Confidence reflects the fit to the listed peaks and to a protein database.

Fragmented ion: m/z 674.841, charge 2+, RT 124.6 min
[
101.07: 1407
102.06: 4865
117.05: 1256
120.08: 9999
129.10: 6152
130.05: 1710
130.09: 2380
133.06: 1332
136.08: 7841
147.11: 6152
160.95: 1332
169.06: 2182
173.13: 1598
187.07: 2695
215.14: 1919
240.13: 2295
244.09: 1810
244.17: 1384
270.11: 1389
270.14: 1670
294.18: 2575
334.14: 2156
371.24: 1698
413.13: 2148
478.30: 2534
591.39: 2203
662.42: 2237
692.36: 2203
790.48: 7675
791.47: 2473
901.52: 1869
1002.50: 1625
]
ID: EGEDQGAAIALFK (confidence 99%)
PTMs: none
Calculated mass: 1347.6670 Da
Matched intensity: 61%
Protein match: CENP-V/GFA domain-containing protein (THAPSDRAFT_4783, B8C0A2)
Measured neutral mass: 1347.667 Da
Order not fixed by the main ion series: E1-G2, E3-Q5, G6-A7, A10-L11
What each peak is:
101.07 → Imm-Q
102.06 → a1
120.08 → Imm-F
129.10 → y1-H2O
130.09 → y1-NH3
147.11 → y1
169.06 → b2-H2O
187.07 → b2
244.09 → DQ internal
294.18 → y2
413.13 → b4-H2O
478.30 → y4
591.39 → y5
662.42 → y6
790.48 → y8

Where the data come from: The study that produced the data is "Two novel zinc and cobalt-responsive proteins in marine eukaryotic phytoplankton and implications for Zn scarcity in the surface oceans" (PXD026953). Conditions of this sample: organism: Thalassiosira pseudonana; strain: CCMP1335; material: whole cells; treatment: zinc added (no cobalt); time: log phase; medium: EDTA-buffered trace metal seawater medium. The sample was digested using trypsin. The mass spectrometer used for acquisition was Q Exactive.